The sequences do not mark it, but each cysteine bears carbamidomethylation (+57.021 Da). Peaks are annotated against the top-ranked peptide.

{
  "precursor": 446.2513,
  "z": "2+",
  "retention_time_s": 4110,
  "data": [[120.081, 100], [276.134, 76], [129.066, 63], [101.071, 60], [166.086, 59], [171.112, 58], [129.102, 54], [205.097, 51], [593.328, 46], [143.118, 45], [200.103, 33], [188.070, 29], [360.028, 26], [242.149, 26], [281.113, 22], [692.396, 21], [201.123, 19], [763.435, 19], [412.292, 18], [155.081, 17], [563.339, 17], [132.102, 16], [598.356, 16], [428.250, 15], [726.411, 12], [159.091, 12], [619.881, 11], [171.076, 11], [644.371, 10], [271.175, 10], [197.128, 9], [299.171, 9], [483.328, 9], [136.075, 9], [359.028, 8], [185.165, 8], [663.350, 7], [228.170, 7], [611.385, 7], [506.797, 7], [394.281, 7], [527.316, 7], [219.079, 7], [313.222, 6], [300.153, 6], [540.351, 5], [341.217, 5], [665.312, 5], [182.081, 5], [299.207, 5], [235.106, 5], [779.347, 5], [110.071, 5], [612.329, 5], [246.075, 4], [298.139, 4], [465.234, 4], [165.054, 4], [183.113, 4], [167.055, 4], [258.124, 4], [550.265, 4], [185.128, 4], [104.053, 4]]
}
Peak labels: 166.086 is y1; 281.113 is y2; 465.234 is y4; 593.328 is y5; 692.396 is y6; 763.435 is y7; 129.066 is b2; 200.103 is b3; 299.171 is b4; 540.351 is b6; 611.385 is b7; 726.411 is b8; 101.071 is a2; 271.175 is a4; 242.149 is internal AAV; 299.207 is internal AVK; 300.153 is internal LAD; 313.222 is internal KLA; 412.292 is internal AVKL; 428.250 is internal KLAD; 120.081 is Imm-F
Matches:
- GAAVKLADF, 0.99
Chemical formula: C41H66N10O12; Monoisotopic mass: 890.4862 Da; Intensity explained: 47%; Cleavages seen: 7 of 8; Measured neutral mass: 890.488 Da; Cleavage: one end was not made by the enzyme

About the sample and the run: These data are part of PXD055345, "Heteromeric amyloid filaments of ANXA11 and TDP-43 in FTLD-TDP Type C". Source organism: Homo sapiens. Sample conditions: material: prefrontal cortex, sarkosyl-insoluble filament extract; clinical group: FTLD-TDP type C; extract: sarkosyl-insoluble, chymotrypsin digest; fraction: 2. The digesting enzyme was chymotrypsin. The measurements used Q Exactive Plus as the mass spectrometer and HCD for fragmentation.